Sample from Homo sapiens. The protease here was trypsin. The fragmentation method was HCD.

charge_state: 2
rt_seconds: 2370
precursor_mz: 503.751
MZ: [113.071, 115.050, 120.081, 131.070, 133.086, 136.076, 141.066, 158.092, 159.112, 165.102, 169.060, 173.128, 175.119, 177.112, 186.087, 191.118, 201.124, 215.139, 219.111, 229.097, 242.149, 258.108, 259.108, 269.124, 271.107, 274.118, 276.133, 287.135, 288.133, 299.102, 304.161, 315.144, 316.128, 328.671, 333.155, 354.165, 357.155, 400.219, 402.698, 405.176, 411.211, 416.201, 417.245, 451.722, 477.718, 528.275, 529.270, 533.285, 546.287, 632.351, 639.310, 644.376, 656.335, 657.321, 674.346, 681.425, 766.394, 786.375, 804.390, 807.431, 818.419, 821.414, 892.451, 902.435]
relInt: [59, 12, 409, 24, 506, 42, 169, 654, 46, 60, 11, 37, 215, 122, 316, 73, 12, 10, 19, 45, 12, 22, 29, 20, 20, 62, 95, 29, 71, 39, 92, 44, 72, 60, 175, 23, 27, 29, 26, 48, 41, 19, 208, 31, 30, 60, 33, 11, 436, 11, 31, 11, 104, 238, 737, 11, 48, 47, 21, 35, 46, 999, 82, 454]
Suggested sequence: NAFQELQ(+0.98)R 99%
Mods: deamidation on Q7; Intensity explained: 70%; Protein: Disintegrin and metalloproteinase domain-containing protein 33 (ADAM33, Q9BZ11); Residues: 645-652; Precursor neutral mass: 1005.487 Da; Stretches of unproven order: none
Assignments: imm(F) (120.081), a2 (158.092), b2-NH3 (169.060), y1 (175.119), b2 (186.087), AF-CO internal (191.118), AF internal (219.111), QE internal (258.108), FQ internal (276.133), y2-NH3 (287.135), y2 (304.161), b3-H2O (315.144), b3-NH3 (316.128), y5-H2O++ (328.671), b3 (333.155), y3-NH3 (400.219), y6-NH3++ (402.698), FQE internal (405.176), y6++ (411.211), y3 (417.245), y4-H2O (528.275), y4 (546.287), y5-H2O (656.335), y5-NH3 (657.321), y5 (674.346), y6-NH3 (804.390), y6 (821.414), y7 (892.451)